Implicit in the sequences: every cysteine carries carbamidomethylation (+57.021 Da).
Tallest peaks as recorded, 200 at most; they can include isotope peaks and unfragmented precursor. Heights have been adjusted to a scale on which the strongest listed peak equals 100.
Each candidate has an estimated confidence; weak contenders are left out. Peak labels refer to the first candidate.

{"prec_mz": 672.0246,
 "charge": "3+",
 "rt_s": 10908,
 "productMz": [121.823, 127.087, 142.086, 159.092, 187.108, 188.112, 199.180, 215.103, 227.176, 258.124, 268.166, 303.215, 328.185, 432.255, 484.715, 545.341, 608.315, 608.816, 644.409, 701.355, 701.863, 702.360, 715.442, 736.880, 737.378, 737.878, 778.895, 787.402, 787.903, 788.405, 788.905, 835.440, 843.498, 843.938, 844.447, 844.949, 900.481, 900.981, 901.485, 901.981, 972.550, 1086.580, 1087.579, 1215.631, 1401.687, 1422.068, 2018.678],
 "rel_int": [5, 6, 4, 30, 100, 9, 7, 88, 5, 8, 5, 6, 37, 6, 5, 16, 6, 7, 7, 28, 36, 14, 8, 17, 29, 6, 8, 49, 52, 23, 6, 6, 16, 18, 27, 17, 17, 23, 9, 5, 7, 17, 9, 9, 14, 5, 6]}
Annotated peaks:
303.22,y2
432.26,y3
545.34,y4
644.41,y5
715.44,y6
843.50,y7
972.55,y8
1086.58,y9
1215.63,y10
608.32,y10++
1401.69,y11
701.36,y11++
736.88,y12++
787.40,y13++
843.94,y14++
900.48,y15++
215.10,b2
328.19,b3
778.90,y13-NH3++
835.44,y14-NH3++
187.11,a2
199.18,int LL-CO
227.18,int LL
258.12,int AW
159.09,imm. W
188.11,a2 M+1
608.82,y10++ M+1
701.86,y11++ M+1
702.36,y11++ M+2
737.38,y12++ M+1
737.88,y12++ M+2
787.90,y13++ M+1
788.41,y13++ M+2
788.91,y13++ M+3
844.45,y14++ M+1
844.95,y14++ M+2
900.98,y15++ M+1
901.49,y15++ M+2
901.98,y15++ M+3
1087.58,y9 M+1
Proposed peptides: {"DVLLTAWENEQAVIERK": 0.99}
Modifications: none
Protein's organism: Homo sapiens
Observed mass: 2013.052 Da
Order not shown by the fragments: D1-V2, R16-K17

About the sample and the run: The sample under study is from Homo sapiens. The sample: method: Q Exactive, LC-MS/MS. The proteins were cleaved with trypsin. Fragmentation: HCD.